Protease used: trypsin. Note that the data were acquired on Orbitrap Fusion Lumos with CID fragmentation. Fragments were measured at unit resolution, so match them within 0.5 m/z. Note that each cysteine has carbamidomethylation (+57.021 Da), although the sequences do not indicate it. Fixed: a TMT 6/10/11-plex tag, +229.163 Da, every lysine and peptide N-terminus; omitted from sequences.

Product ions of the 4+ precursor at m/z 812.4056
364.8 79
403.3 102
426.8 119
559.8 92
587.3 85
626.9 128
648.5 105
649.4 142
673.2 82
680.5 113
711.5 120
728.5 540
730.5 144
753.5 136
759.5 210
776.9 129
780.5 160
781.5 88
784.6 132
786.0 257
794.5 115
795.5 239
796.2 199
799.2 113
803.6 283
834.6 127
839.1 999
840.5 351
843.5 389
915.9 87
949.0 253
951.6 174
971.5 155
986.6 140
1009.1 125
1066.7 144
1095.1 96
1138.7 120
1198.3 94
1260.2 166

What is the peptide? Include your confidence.
VHGSLEPFRPQQAPQDDGSQDPEVLDR
Estimated probability: 0.99
Close rivals: n/a

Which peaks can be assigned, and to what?
y3 +LDR 403.3 | y6 +PEV 728.5 | y6++ 364.8 | y7 +D 843.5 | y8 +Q 971.5 | y14++ 786.0 | y21++ 1198.3 | y21+++ 799.2 | b6++ 426.8 | b9++ +PFR 626.9 | b12++ +PQQ 803.6 | b13++ +A 839.1 | b13+++ 559.8 | b15++ +PQ 951.6 | b16++ +D 1009.1 | b17++ +D 1066.7 | b18++ +G 1095.1 | b19++ +S 1138.7 | b21++ +QD 1260.2 | b21+++ 840.5 | y14-H2O++ 776.9 | b16+++ or y12++ 673.2 | y6-NH3 or b17+++ 711.5

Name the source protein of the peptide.
PWWP domain-containing protein 2B (PWWP2B, Q6NUJ5), residues 273 to 299.

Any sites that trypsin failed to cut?
No, none.